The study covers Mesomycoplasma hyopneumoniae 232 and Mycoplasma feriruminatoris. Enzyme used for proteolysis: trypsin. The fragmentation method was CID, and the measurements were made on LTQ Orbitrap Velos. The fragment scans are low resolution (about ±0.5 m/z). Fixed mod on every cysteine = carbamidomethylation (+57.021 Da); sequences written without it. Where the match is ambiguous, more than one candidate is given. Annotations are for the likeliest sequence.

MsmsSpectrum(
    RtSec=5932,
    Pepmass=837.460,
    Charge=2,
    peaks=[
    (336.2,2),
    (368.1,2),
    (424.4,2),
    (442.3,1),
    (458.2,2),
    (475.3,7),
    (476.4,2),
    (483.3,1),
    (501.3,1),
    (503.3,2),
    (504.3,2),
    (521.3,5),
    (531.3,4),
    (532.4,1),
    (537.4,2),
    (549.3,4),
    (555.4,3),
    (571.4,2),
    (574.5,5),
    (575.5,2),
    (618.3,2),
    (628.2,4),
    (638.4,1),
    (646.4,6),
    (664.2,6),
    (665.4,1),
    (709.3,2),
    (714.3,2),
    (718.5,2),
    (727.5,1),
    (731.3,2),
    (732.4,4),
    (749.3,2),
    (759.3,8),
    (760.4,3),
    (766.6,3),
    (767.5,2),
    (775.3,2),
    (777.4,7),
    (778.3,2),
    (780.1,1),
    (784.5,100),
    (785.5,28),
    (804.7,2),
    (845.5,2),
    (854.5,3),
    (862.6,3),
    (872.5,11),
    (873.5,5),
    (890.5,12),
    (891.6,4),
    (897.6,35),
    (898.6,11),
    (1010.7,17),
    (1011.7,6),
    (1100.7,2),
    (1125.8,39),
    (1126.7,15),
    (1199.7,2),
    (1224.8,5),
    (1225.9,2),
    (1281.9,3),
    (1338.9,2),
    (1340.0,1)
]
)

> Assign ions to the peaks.
475.3 y4; 574.5 y5; 784.5 y7; 897.6 y8; 1010.7 y9; 1125.8 y10; 1224.8 y11; 1281.9 y12; 1338.9 y13; 336.2 b3; 549.3 b6; 664.2 b7; 777.4 b8; 890.5 b9; 1199.7 b12; 766.6 y7-H2O; 531.3 b6-H2O; 646.4 b7-H2O; 759.3 b8-H2O; 872.5 b9-H2O; 521.3 a6; 749.3 a8; 862.6 a9; 476.4 y4 iso1; 532.4 b6-H2O iso1; 575.5 y5 iso1; 665.4 b7 iso1; 760.4 b8-H2O iso1; 778.3 b8 iso1; 785.5 y7 iso1; 891.6 b9 iso1; 898.6 y8 iso1; 1011.7 y9 iso1; 1126.7 y10 iso1; 1225.9 y11 iso1; 1340.0 y13 iso1

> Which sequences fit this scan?
  YGDGGVDLLPIVNLTK	0.99